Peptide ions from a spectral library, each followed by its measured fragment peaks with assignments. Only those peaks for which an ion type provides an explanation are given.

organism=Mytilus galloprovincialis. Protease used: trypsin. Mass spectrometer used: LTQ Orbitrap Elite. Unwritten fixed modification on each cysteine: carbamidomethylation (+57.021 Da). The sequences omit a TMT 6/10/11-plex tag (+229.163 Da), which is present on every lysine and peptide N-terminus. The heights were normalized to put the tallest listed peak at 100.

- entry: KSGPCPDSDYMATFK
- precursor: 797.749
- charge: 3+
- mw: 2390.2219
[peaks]
136.0761;17 [immonium Y]
230.1700;100 [cleaved tag]
376.2761;38 [y1]
494.7875;8 [b5(2+)]
523.3442;43 [y2]
559.4338;11 [a1]
587.4287;23 [b1]
624.3918;56 [y3]
674.4594;10 [b2]
695.4296;77 [y4]
701.8569;7 [b9(2+)]
731.4836;16 [b3]
826.4684;30 [y5]
960.5663;16 [a5]
988.5693;11 [b5]
989.5359;23 [y6]
1191.5897;14 [y8]
1200.6393;12 [b7]
1402.7040;9 [b9]
1403.6830;14 [y10]
1696.7894;12 [b11]
Chance of being right: 99%

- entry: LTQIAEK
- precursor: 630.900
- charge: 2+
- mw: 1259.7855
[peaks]
230.1698;100 [cleaved tag]
315.2595;29 [a1]
343.2540;17 [b1]
376.2758;23 [y1]
444.3012;17 [b2]
505.3192;14 [y2]
544.3680;9 [a3]
554.3495;7 [b3-18]
572.3600;36 [b3]
576.3555;29 [y3]
657.4473;8 [a4]
685.4431;21 [b4]
689.4412;23 [y4]
756.4792;16 [b5]
800.4706;4 [y5-17]
817.4973;10 [y5]
885.5277;16 [b6]
918.5442;33 [y6]
Chance of being right: 99%

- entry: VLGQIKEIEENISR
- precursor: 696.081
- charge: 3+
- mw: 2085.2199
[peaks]
101.0704;8 [immonium Q]
102.0546;7 [immonium E]
158.0921;8 [y1-17]
175.1189;32 [y1]
230.1701;100 [cleaved tag]
245.1233;7 [y2-17]
262.1503;7 [y2]
299.1713;7 [LGQ internal]
301.2433;29 [a1]
329.2387;40 [b1]
442.3211;16 [b2]
489.2766;17 [y4]
499.3431;10 [b3]
618.3185;14 [y5]
627.4034;22 [b4]
740.4861;7 [b5]
747.3608;18 [y6]
860.4427;22 [y7]
989.4849;15 [y8]
1459.8105;16 [y10]
Chance of being right: 99%